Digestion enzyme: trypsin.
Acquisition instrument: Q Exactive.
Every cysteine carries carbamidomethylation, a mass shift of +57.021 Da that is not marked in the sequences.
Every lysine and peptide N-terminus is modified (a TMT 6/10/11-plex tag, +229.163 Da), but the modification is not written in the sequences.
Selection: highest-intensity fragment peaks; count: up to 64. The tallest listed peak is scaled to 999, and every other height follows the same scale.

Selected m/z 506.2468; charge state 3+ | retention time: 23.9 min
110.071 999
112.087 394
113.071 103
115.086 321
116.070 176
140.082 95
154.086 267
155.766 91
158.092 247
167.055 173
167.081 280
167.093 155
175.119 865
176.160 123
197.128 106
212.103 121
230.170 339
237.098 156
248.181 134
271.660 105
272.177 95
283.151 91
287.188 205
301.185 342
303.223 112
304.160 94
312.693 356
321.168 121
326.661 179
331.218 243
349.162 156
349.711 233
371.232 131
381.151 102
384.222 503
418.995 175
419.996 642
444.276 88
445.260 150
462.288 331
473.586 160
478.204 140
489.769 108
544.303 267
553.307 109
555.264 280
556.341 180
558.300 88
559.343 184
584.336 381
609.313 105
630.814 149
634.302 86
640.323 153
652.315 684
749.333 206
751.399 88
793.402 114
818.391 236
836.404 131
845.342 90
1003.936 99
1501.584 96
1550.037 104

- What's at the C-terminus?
  It is arginine (R).

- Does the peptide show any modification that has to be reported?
  Yes, it bears phosphorylation on S5.

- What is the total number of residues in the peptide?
  It has 11 residues.

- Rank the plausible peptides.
  1) TNRPS(ph)PGGHER	firm, 99%

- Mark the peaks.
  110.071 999 immonium H
112.087 394 immonium R-NH3
113.071 103 unassigned
115.086 321 unassigned
116.070 176 unassigned
140.082 95 unassigned
154.086 267 unassigned
155.766 91 unassigned
158.092 247 y1-NH3
167.055 173 unassigned
167.081 280 unassigned
167.093 155 unassigned
175.119 865 y1
176.160 123 unassigned
197.128 106 unassigned
212.103 121 int. PGG
230.170 339 tag ion
237.098 156 unassigned
248.181 134 unassigned
271.660 105 unassigned
272.177 95 unassigned
283.151 91 unassigned
287.188 205 unassigned
301.185 342 b3 2+
303.223 112 a1
304.160 94 y2
312.693 356 unassigned
321.168 121 unassigned
326.661 179 y6 2+
331.218 243 b1
349.162 156 int. PGGH
349.711 233 b4 2+
371.232 131 unassigned
381.151 102 int. GGHE
384.222 503 b5-H3PO4 2+
418.995 175 unassigned
419.996 642 unassigned
444.276 88 unassigned
445.260 150 b2
462.288 331 unassigned
473.586 160 p-H3PO4 3+
478.204 140 int. PGGHE
489.769 108 b8-H3PO4 2+
544.303 267 unassigned
553.307 109 unassigned
555.264 280 y5
556.341 180 unassigned
558.300 88 b9-H3PO4 2+
559.343 184 unassigned
584.336 381 b3-NH3
609.313 105 unassigned
630.814 149 unassigned
634.302 86 y6-H2O
640.323 153 unassigned
652.315 684 y6
749.333 206 unassigned
751.399 88 unassigned
793.402 114 unassigned
818.391 236 y8-H3PO4
836.404 131 unassigned
845.342 90 unassigned
1003.936 99 unassigned
1501.584 96 unassigned
1550.037 104 unassigned